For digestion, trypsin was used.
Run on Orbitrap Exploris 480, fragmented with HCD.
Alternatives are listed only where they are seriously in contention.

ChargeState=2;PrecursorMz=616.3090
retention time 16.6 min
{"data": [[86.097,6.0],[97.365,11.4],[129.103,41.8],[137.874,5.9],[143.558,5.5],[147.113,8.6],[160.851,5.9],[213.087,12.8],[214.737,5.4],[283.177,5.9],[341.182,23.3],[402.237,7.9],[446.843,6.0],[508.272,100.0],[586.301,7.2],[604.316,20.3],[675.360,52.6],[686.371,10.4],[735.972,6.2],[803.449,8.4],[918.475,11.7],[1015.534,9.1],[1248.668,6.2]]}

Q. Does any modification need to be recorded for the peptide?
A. Negative.

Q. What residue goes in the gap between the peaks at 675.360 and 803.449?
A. The peaks are 128.089 apart, matching lysine (K) with residue mass 128.095.

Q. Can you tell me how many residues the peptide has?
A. Residue count: 11.

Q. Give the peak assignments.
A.
* 604.32 = y5
* 675.36 = y6
* 803.45 = y7
* 402.24 = y7++
* 918.48 = y8
* 1015.53 = y9
* 508.27 = y9++
* 213.09 = internal DP
* 341.18 = internal PDK

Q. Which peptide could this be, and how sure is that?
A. TDPDKAAMQVR - 99%

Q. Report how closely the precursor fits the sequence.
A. Expected m/z 616.3086; deviation +0.6 ppm.

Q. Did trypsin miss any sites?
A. The missed-cleavage count is 1, with no cut after K5.